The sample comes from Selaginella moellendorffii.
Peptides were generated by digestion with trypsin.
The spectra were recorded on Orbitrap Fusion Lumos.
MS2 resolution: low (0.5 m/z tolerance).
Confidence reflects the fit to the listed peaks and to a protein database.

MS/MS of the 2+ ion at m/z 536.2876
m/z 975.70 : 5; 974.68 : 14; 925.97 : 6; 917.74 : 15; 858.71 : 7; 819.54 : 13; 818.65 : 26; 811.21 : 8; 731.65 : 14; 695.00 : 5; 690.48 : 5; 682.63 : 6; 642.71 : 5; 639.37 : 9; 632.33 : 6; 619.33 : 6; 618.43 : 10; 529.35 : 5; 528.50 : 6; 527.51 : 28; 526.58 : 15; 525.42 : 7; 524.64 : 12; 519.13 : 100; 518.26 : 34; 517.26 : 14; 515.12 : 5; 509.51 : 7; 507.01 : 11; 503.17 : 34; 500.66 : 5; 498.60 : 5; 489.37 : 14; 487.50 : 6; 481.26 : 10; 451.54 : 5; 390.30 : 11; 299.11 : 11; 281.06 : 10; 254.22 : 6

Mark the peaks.
390.30 = y4, 489.37 = y5 +V, 618.43 = y6 +E, 731.65 = y7 +L, 818.65 = y8 +S, 917.74 = y9 +V, 974.68 = y10 +G, 254.22 = b3 +PGV, 682.63 = b7, 527.51 = parent-H2O^2+, 819.54 = y8 13C, 975.70 = y10 13C

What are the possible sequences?
PGVSLEVGADK
Chance of being right: 0.99

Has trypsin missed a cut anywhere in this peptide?
Count: 0.

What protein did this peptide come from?
Uncharacterized protein (SELMODRAFT_168461, D8R530), residues 4 to 14 (shared; other genes: 1).

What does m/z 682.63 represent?
m/z 682.63 is assigned as b7, that is, the first 7 residues (PGVSLEV), charge 1+.

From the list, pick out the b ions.
b3 and b7.